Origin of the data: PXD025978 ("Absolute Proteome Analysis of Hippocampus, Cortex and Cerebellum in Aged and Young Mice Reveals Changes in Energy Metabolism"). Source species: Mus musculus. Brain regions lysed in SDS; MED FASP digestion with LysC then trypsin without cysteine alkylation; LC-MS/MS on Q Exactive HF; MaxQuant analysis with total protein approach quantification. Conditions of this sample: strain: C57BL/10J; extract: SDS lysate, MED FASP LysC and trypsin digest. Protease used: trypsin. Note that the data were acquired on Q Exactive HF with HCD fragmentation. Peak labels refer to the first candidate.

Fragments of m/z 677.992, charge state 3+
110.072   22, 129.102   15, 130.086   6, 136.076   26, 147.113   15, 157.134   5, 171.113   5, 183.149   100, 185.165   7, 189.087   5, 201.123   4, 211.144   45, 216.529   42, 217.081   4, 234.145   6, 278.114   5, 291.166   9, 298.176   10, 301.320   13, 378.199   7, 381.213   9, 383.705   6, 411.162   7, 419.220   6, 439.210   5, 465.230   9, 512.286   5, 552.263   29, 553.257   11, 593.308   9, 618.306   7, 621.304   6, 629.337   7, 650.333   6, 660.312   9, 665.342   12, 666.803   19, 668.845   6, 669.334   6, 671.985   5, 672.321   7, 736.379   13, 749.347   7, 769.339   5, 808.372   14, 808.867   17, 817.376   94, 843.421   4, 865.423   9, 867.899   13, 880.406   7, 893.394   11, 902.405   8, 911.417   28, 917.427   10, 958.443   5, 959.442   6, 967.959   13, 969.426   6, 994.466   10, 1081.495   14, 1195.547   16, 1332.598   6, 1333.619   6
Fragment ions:
147.113 y1
234.145 y2
291.166 y3
378.199 y4
465.230 y5
552.263 y6
665.342 y7
736.379 y8
865.423 y9
994.466 y10
1081.495 y11
1195.547 y12
1332.598 y13
666.803 y13^2
817.376 y16^2
867.899 y17^2
911.417 y18^2
967.959 y19^2
211.144 b2
298.176 b3
419.220 b8^2
129.102 y1-18
130.086 y1-17
808.372 y16-18^2
808.867 y16-17^2
902.405 y18-18^2
959.442 y19-17^2
381.213 b4-18
183.149 a2
671.985 parent-18^3
672.321 parent-17^3
189.087 ST internal
201.123 LS internal
217.081 SE internal
439.210 PGFH internal
110.072 immonium H
Matches:
  PLSTPGFHNSEEAISSSGSK | secure, 99%
PTMs: none
Elemental formula: C86H134N24O33
Matched intensity: 71%
Backbone bonds with an ion: 17 of 19
Source protein: Centrosomal protein of 170 kDa (Cep170, Q6A065)
Residues: 559-578
Measured neutral mass: 2030.954 Da
Order taken from the database: P5-F7